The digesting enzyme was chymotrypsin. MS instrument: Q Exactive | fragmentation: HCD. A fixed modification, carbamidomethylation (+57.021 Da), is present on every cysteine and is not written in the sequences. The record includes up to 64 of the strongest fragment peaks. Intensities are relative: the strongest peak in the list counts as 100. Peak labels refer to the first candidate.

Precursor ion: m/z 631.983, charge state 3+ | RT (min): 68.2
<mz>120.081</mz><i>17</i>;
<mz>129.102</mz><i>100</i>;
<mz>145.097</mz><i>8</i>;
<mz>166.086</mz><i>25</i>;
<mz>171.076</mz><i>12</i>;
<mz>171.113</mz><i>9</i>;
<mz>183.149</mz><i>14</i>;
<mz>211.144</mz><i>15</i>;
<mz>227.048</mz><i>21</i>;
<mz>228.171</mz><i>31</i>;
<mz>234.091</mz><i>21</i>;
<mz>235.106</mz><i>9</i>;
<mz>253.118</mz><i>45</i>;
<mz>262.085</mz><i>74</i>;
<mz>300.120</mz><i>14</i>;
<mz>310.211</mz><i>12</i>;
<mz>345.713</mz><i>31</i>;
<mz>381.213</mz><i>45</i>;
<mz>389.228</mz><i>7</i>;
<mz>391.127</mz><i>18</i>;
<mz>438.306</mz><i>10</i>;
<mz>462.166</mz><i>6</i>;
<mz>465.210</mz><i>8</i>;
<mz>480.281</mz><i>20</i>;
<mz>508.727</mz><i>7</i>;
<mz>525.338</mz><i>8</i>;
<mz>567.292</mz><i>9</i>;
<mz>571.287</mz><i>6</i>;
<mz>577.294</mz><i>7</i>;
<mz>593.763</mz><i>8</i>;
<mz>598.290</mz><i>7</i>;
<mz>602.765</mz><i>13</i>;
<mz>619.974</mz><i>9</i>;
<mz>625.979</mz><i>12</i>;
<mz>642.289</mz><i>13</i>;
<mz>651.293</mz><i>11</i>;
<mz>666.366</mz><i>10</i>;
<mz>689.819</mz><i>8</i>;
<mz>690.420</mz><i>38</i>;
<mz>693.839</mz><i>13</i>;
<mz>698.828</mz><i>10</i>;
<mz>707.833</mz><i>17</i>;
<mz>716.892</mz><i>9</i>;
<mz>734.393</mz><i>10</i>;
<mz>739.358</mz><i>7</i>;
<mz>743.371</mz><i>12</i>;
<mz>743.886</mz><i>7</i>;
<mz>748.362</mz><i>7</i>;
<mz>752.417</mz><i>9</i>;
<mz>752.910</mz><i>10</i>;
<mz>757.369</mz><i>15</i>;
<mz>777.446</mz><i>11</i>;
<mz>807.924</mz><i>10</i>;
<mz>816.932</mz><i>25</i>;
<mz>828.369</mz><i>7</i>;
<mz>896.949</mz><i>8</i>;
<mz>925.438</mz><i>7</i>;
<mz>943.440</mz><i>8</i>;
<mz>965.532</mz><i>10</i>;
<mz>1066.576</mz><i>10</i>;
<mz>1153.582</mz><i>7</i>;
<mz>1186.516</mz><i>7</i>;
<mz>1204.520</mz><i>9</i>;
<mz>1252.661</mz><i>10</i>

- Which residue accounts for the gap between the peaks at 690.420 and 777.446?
  They sit 87.026 apart, and that matches serine (S) (residue mass 87.032).

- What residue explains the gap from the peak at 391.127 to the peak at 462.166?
  The step is 71.039; alanine (A) has residue mass 71.037 and matches it.

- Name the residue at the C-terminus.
  Phenylalanine (F)

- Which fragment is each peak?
  166.086 = y(1), 253.118 = y(2), 381.213 = y(3), 480.281 = y(4), 690.420 = y(6), 345.713 = y(6)^2, 777.446 = y(7), 389.228 = y(7)^2, 965.532 = y(9), 1066.576 = y(10), 666.366 = y(12)^2, 716.892 = y(13)^2, 752.417 = y(14)^2, 816.932 = y(15)^2, 896.949 = y(16)^2, 262.085 = b(2), 391.127 = b(3), 462.166 = b(4), 828.369 = b(7), 465.210 = b(8)^2, 508.727 = b(9)^2, 1204.520 = b(11), 602.765 = b(11)^2, 651.293 = b(12)^2, 707.833 = b(13)^2, 757.369 = b(14)^2, 235.106 = y(2)-18, 807.924 = y(15)-18^2, 1186.516 = b(11)-18, 593.763 = b(11)-18^2, 642.289 = b(12)-18^2, 698.828 = b(13)-18^2, 748.362 = b(14)-18^2, 234.091 = a(2), 625.979 = p-18^3, 183.149 = internal-PI-28, 211.144 = internal-PI, 228.171 = internal-VK, 310.211 = internal-PIV, 438.306 = internal-PIVK, 525.338 = internal-PIVKS, 120.081 = imm F

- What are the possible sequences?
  {"TCEATHKTSTSPIVKSF": "99%"}

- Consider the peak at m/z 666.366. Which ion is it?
  The signal at m/z 666.366 is annotated y(12)^2: the last 12 residues (HKTSTSPIVKSF), charge 2+.

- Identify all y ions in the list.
  y1, y2, y3, y4, y6, y7, y9, y10, y12, y13, y14, y15 and y16.

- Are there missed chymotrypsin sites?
  No site was missed.